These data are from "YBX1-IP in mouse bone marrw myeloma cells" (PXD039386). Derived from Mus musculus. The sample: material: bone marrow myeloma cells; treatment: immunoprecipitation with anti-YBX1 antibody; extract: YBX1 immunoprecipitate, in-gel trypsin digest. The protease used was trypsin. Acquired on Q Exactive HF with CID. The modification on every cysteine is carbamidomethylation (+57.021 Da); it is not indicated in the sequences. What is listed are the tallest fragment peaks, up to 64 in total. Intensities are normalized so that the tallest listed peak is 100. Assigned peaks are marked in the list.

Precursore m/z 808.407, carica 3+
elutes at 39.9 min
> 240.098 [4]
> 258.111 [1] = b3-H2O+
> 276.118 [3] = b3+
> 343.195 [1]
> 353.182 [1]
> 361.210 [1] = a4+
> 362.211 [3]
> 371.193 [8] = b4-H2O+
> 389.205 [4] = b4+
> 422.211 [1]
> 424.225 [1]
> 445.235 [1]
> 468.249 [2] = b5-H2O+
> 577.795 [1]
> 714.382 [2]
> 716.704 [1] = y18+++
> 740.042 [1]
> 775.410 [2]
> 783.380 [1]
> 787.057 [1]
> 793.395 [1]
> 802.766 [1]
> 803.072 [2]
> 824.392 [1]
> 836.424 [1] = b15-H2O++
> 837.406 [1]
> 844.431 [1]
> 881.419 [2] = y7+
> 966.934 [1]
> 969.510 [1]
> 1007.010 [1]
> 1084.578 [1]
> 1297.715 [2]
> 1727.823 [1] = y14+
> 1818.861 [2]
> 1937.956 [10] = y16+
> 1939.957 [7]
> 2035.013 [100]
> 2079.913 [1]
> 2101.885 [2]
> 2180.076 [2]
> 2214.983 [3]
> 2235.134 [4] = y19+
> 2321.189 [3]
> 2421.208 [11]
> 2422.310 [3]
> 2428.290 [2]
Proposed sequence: TSSLPPLDWPLPTHFGQCELK
Match confidence: fairly high
Modifications: only the fixed ones | Formula: C111H167N27O32S | Calculated monoisotopic mass: 2422.1991 Da | Intensity explained: 19% | Bonds covered: 6 of 20